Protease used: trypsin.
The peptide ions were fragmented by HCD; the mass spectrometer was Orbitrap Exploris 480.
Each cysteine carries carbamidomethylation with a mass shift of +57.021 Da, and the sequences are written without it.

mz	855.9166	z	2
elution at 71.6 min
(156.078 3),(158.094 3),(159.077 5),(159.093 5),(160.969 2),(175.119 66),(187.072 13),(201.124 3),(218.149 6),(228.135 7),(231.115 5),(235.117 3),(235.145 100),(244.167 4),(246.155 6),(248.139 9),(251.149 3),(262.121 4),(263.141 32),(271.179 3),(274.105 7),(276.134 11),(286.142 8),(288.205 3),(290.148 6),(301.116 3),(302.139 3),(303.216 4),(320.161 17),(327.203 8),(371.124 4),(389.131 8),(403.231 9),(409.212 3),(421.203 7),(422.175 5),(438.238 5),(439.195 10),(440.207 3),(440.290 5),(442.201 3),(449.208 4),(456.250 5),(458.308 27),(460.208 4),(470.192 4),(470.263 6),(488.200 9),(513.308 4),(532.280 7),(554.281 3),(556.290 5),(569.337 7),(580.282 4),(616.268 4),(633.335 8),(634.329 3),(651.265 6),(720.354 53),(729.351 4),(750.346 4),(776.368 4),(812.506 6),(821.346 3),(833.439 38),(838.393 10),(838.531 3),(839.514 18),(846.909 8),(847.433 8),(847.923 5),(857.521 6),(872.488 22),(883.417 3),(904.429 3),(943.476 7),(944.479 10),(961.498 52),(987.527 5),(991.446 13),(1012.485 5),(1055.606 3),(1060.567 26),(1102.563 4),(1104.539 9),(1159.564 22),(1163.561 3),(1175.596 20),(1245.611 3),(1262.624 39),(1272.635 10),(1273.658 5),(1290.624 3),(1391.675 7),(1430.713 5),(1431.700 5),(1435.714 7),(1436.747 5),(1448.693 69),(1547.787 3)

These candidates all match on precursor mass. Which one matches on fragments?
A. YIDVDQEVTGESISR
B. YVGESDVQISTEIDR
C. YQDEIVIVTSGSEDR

Best fit: B

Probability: 0.99
Peak annotations: y1-NH3+ at 158.094, internal GE-CO at 159.077, y1+ at 175.119, internal GE at 187.072, internal IS at 201.124, internal VQ at 228.135, a2+ at 235.145, b2+ at 263.141, internal GES at 274.105, internal VGE at 286.142, y2+ at 290.148, b3+ at 320.161, internal GESD at 389.131, y3+ at 403.231, b4+ at 449.208, internal DVQI at 456.250, y4+ at 532.280, b6+ at 651.265, y6+ at 720.354, y7+ at 833.439, parent-H2O++ at 846.909, y8-NH3+ at 944.479, y8+ at 961.498, y9+ at 1060.567, y10+ at 1175.596, y11-NH3+ at 1245.611, y11+ at 1262.624, y12+ at 1391.675, y13+ at 1448.693